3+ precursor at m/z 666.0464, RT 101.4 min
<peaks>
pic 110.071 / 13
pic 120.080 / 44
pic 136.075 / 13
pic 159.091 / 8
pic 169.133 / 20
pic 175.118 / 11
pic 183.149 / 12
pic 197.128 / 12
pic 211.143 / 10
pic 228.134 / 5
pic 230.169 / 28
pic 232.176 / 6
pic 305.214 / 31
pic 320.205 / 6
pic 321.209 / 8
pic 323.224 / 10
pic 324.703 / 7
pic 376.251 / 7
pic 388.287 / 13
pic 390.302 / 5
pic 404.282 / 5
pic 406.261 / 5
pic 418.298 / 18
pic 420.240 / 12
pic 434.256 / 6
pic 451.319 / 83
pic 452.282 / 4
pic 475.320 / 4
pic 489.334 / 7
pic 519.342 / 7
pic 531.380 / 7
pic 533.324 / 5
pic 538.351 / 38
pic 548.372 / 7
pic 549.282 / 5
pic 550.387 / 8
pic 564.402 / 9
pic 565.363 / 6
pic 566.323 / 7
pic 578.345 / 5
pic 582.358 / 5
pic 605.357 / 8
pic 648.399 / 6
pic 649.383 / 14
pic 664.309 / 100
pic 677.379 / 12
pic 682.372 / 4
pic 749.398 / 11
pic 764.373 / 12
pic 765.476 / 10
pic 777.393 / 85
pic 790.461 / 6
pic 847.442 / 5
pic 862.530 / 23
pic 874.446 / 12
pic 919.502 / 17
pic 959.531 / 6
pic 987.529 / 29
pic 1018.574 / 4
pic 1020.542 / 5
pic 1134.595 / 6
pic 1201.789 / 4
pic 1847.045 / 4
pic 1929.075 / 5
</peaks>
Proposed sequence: (tmtpro)-DEDIPLFPVQSK(tmtpro)
Certainty: firm
Alternative assignments: nothing close
PTMs: a TMTpro tag on the N-terminus and a TMTpro tag on K12
Mass error: -0.0 ppm
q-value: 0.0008
Source protein: ATP-dependent RNA helicase DDX24 (Ddx24, Q9ESV0)
Position in protein: 709-720
Observed mass: 1995.117 Da
Order taken from the database: V9-Q10
Peak labels: 451.319 -> y(1); 538.351 -> y(2); 765.476 -> y(4); 862.530 -> y(5); 420.240 -> b(1); 549.282 -> b(2); 664.309 -> b(3); 777.393 -> b(4); 874.446 -> b(5); 987.529 -> b(6); 1134.595 -> b(7); 648.399 -> y(3)-H2O; 649.383 -> y(3)-NH3; 324.703 -> y(3)-H2O++; 749.398 -> a(4); 959.531 -> a(6); 169.133 -> int PV-CO; 183.149 -> int IP-CO; 197.128 -> int PV; 211.143 -> int IP; 228.134 -> int VQ; 120.080 -> F immonium; 305.214 -> intact tag

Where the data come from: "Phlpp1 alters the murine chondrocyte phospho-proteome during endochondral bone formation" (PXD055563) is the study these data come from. The sample material stems from Mus musculus. Proteins were subjected to digestion with trypsin. Recorded on Orbitrap Fusion Lumos.